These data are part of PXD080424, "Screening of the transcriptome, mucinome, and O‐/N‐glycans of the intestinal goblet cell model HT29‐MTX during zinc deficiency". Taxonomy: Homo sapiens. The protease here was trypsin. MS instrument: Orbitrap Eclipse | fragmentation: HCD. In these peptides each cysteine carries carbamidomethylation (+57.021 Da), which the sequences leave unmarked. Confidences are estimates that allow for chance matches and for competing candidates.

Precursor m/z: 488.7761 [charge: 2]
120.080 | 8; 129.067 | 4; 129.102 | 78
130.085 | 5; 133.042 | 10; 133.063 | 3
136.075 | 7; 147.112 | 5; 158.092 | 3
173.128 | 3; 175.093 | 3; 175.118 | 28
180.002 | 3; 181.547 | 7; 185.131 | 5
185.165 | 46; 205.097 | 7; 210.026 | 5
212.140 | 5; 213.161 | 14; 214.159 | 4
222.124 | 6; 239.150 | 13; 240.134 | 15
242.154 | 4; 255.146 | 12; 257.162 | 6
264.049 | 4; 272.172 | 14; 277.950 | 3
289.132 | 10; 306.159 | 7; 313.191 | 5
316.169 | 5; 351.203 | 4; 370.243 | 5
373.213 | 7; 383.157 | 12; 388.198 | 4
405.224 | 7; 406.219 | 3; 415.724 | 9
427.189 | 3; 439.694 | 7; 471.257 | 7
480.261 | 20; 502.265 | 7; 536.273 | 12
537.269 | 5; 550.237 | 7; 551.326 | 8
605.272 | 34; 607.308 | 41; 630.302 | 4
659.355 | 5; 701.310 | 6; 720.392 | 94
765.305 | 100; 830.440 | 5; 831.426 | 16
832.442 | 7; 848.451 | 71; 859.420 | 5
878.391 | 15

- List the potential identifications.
  KQLAMVMR
Confidence: very high

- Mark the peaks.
  y6 720.39, y7 848.45, y5 607.31, y1 175.12, precursor-NH3^2 480.26, y7-NH3 831.43, b2-NH3 240.13, b2-H2O 239.15, y4 536.27, y2-NH3 289.13, y2 306.16, y3 405.22, b2 257.16, int QLA 313.19, int LAM 316.17, b4-H2O^2 212.14, b3 370.24, y3-NH3 388.20, y1-NH3 158.09

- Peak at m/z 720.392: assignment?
  m/z 720.392, ion y6, the last 6 residues (LAMVMR), charge 1+.